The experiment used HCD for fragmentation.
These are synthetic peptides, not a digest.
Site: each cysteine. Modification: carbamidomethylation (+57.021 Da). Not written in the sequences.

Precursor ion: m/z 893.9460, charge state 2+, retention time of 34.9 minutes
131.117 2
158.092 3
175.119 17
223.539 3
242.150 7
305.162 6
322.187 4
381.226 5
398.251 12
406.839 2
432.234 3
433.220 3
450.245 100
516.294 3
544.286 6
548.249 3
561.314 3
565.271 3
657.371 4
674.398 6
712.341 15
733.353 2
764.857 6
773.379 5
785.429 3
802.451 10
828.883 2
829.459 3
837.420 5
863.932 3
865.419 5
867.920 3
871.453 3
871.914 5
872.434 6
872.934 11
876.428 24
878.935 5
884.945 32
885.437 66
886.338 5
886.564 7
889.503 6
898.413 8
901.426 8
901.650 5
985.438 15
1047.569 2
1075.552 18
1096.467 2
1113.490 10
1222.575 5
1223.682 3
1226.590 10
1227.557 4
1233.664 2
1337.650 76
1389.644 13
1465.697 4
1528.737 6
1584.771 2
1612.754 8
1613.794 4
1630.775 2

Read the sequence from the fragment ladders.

Precursor (2+) at m/z 893.9460: neutral mass 1785.877 Da.

From a start of water plus a proton (19.018), the y ions read from the C-terminal end:
y1 175.119: +156.101 = R
y2 322.187: +147.068 = F
y3 450.245: +128.058 = Q
y4 565.271: +115.026 = D
y5 712.341: +147.070 = F
y? 898.413: +186.072 = possibly W, or A + D, or E + G (order not shown)
y? 985.438: +87.025 = S
y? 1113.490: +128.052 = Q
y? 1226.590: +113.100 = L/I
y? 1389.644: +163.054 = Y
Mass difference, last y ion to MH+: 397.24 = a gap, left open

Reading from the N-terminal end, the b series starts at a proton (1.007):
b2 242.150: +241.143 = possibly L/I + Q (order not shown)
b3 398.251: +156.101 = R
b4 561.314: +163.063 = Y
b5 674.398: +113.084 = L/I
b6 802.451: +128.053 = Q
b? 1075.552: +273.101 = possibly C(+57.02) + L/I, or S + W (order not shown)
b? 1337.650: +262.098 = possibly D + F, or M + M (order not shown)
b? 1465.697: +128.047 = Q
The whole peptide (MH+ - H2O) lies 303.18 above the last b ion, matching possibly F + R (order not shown)

Result: <241.143>RYLQS<186.072>FDQFR, incomplete where a mass is shown. Any L could be I.

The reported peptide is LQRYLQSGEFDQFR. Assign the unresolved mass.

241.143 = LQ (calculated 241.143)
186.072 = GE (calculated 186.064)
Calculated mass 1785.880 Da; observed 1785.877 Da.

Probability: 0.99
Fragment ions:
ion	m/z
y1-NH3	158.092
y1	175.119
b2	242.150
y2-NH3	305.162
y2	322.187
b3-NH3	381.226
b3	398.251
y3-H2O	432.234
y3-NH3	433.220
y3	450.245
b4-NH3	544.286
y4-NH3	548.249
b4	561.314
y4	565.271
b5-NH3	657.371
b5	674.398
y5	712.341
b12^2	733.353
y12-NH3^2	764.857
y12^2	773.379
b6-NH3	785.429
b6	802.451
y13-NH3^2	828.883
parent-H2O^2	884.945
parent-NH3^2	885.437
y7	898.413
y8	985.438
b9	1075.552
y9-NH3	1096.467
y9	1113.490
y10	1226.590
b11	1337.650
y11	1389.644
b12	1465.697